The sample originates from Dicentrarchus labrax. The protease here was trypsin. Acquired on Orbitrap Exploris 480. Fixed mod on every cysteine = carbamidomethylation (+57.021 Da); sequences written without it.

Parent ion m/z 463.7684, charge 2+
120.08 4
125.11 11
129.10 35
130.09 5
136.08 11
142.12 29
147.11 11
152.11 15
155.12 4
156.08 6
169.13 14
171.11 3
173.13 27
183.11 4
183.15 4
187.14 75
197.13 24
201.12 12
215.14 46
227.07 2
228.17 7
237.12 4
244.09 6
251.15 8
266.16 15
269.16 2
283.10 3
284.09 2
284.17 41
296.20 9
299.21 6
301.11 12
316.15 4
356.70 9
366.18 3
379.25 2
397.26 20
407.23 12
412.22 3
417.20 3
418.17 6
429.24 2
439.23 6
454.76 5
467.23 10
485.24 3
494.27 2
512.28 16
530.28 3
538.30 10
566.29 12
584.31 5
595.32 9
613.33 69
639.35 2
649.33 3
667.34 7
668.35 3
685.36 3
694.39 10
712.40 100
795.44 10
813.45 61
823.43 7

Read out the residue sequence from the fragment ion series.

Precursor m/z 463.7684 at 2+ works out to 925.522 Da neutral mass.

y ions in order from the C-terminus, measured from water plus a proton (19.018):
y1 147.11: +128.09 = K
y2 284.17: +137.06 = H
y3 397.26: +113.09 = L/I
y4 512.28: +115.02 = D
y5 613.33: +101.05 = T
y6 712.40: +99.07 = V
y7 813.45: +101.05 = T
What is left from the last y ion to MH+: 113.08 = L/I

The b ions, taken from the N-terminus, build up from a proton (1.007):
b2 215.14: +214.13 = perhaps L/I + T (order unknown)
b 530.28: +315.14 = perhaps E + W (order unknown)
Beyond the last b ion, up to the whole peptide (MH+, less water): 378.24 = an unread stretch

The matched peptide is LTVTDLHK, calculated mass 925.523 Da. Caveat: nothing in these steps tells L from I.

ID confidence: 0.99
Peak assignments:
* 129.10 = y1-H2O
* 130.09 = y1-NH3
* 147.11 = y1
* 173.13 = int(TV-CO)
* 183.11 = int(TV-H2O)
* 187.14 = a2
* 197.13 = b2-H2O
* 201.12 = int(TV)
* 215.14 = b2
* 251.15 = int(LH)
* 266.16 = y2-H2O
* 284.17 = y2
* 296.20 = b3-H2O
* 316.15 = int(VTD)
* 356.70 = y6++
* 366.18 = int(DLH)
* 379.25 = y3-H2O
* 397.26 = y3
* 407.23 = y7++
* 417.20 = int(TVTD)
* 454.76 = precursor-H2O++
* 467.23 = int(TDLH)
* 494.27 = y4-H2O
* 512.28 = y4
* 530.28 = b5
* 595.32 = y5-H2O
* 613.33 = y5
* 694.39 = y6-H2O
* 712.40 = y6
* 795.44 = y7-H2O
* 813.45 = y7